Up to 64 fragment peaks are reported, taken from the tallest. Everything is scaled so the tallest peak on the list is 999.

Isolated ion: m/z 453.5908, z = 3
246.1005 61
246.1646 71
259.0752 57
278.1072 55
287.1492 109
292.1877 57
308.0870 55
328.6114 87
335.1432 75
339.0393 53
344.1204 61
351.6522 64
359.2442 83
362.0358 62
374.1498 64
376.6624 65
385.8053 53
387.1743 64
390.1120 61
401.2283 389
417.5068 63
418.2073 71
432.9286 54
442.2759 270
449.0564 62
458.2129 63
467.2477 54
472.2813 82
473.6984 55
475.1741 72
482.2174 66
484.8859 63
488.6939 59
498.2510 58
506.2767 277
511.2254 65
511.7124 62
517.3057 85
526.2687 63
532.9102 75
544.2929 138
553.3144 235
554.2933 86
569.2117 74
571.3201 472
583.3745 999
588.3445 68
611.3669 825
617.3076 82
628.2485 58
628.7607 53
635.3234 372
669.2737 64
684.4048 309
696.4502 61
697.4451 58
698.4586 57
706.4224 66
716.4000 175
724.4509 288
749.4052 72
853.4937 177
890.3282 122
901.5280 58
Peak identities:
| m/z | ion |
|---|---|
| 583.37 | a5+ |
| 611.37 | b5+ |
| 571.32 | y5-CH4SO+ |
| 401.23 | b3+ |
| 635.32 | y5+ |
| 684.40 | y6-CH4SO+ |
| 724.45 | b6+ |
| 506.28 | y4+ |
| 442.28 | y4-CH4SO+ |
| 853.49 | b7+ |
| 287.15 | b2-NH3+ |
| 359.24 | y3+ |
| 617.31 | y5-H2O+ |
Call: FRPPLLEM[+15.9949]LAR, probability 0.99
Modified residues: oxidation on M8; Formula: C62H103N17O15S; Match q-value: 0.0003; From protein: WD repeat-containing protein 7 (WDR7, Q9Y4E6); Location: 1004-1014; Measured neutral mass: 1357.751 Da

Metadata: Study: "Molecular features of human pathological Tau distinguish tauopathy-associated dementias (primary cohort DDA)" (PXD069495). This one is from Homo sapiens. Sample details: material: cerebral cortex; clinical group: chronic traumatic encephalopathy; extract: sarkosyl-insoluble fraction. Digestion was done with trypsin. Spectra from timsTOF Pro.